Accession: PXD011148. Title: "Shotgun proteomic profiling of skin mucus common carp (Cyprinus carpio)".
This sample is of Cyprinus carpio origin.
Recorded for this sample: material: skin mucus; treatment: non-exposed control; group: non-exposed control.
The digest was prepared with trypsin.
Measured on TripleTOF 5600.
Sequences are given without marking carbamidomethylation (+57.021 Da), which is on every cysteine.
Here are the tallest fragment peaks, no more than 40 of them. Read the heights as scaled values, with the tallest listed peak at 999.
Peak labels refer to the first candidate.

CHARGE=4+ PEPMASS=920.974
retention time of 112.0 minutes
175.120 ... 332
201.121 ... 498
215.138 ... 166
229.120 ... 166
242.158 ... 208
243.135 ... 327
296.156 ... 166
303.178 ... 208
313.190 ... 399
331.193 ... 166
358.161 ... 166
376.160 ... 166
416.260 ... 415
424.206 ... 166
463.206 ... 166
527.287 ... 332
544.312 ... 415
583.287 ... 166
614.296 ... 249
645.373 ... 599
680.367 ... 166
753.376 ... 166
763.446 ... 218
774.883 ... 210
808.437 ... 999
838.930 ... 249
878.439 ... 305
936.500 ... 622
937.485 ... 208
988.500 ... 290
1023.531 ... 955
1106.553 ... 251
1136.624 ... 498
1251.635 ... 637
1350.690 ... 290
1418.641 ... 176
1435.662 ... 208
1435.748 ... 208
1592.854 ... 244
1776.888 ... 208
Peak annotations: y6 (808.437), y8 (1023.531), y10 (1251.635), y7 (936.500), y5 (645.373), a2 (201.121), y9 (1136.624), y3 (416.260), y4 (544.312), internal IQA (313.190), y1 (175.120), y4-NH3 (527.287), internal EL (243.135), y11 (1350.690), b18 2+ (988.500), b10 (1106.553), y13 (1592.854), y2 (303.178), b16 (1776.888), internal EL-CO (215.138), b2 (229.120)
Proposed sequence: DLPSSLNELHLDSNQIQAIELVDLSQYTQLQR
Estimated probability: 0.99
Elemental formula: C159H258N44O56; Monoisotopic mass: 3679.8693 Da; Cleavages seen: 16 of 31; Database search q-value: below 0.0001; Observed mass: 3679.867 Da; Order not fixed by the main ion series: D1-L2, P3-H10, L11-I16, Q17-A18, E20-L21